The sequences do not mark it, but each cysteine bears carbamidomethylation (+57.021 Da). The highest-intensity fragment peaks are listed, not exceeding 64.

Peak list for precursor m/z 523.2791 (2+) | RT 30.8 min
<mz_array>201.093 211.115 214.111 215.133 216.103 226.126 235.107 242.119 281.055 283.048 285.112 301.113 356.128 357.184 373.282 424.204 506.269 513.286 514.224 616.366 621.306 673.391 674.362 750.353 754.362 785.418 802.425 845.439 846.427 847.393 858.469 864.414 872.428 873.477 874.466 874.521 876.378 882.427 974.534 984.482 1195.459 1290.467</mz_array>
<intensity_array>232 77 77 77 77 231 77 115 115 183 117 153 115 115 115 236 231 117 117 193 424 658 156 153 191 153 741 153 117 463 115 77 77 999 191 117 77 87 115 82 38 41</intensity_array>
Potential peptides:
  ATAEGNELLK (0.99)
Formula: C44H76N12O17
Error: -1.4 ppm
Share of listed intensity explained: 40%
Bond coverage: 6 of 9
Order not fixed by the main ion series: N6-E7, L8-K10
What each peak is: 301.113 [internal EGN]; 373.282 [y3]; 616.366 [y5]; 673.391 [y6]; 785.418 [y7-NH3]; 802.425 [y7]; 873.477 [y8]; 882.427 [b9-NH3]; 974.534 [y9]

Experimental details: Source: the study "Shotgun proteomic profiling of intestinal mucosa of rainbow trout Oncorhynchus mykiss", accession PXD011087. The sample is from Oncorhynchus mykiss. Sample conditions: material: posterior intestinal mucosa; treatment: Yersinia ruckeri biotype 2 (A7959-11) bath exposure; time: 3 days post exposure; extract: FASP tryptic digest. The protease here was trypsin. MS used: TripleTOF 5600.